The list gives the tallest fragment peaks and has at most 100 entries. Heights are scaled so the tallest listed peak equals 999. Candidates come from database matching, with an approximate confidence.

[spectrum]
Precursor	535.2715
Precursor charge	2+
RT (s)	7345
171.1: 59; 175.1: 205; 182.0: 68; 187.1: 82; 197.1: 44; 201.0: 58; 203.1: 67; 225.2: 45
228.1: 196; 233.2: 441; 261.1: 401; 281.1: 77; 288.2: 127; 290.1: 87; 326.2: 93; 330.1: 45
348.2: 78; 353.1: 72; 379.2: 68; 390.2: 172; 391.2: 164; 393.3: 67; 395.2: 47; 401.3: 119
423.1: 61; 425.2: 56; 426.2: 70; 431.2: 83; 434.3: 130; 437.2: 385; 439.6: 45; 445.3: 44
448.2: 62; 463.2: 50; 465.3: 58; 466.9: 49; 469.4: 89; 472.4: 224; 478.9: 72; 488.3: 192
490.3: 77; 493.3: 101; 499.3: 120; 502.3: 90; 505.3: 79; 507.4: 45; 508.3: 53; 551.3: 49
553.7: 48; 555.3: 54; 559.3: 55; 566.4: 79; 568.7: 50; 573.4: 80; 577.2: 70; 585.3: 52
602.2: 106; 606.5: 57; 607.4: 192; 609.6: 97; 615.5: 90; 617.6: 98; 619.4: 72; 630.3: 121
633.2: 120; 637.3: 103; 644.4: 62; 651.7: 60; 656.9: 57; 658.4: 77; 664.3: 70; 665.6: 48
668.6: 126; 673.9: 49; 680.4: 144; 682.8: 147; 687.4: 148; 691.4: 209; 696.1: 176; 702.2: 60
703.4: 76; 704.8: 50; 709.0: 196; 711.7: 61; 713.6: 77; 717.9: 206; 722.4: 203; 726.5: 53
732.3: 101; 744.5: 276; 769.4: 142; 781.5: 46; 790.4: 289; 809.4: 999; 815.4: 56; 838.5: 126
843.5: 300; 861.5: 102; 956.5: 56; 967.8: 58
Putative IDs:
1. LFSDAVFDR, 99%
Modifications: none
Monoisotopic mass: 1068.5240 Da
Error: +4.1 ppm
Explained intensity: 28%
Order not fixed by the main ion series: A5-V6
Peak labels: y1+ 175.1, a2+ 233.2, b2+ 261.1, y2+ 290.1, b3-H2O+ 330.1, b3+ 348.2, y3+ 437.2, b4-H2O+ 445.3, b4+ 463.2, y5+ 607.4, b6+ 633.2, y6+ 722.4, y7+ 809.4, y8+ 956.5

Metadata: Source organism: Leishmania donovani. Sample details: strain: HU3; material: promastigote cells; time: mid-logarithmic growth phase; medium: RPMI with 10% fetal bovine serum and hemin. Protease used: trypsin. MS/MS acquired on LTQ Orbitrap Velos. Fragments were measured at unit resolution, so match them within 0.5 m/z.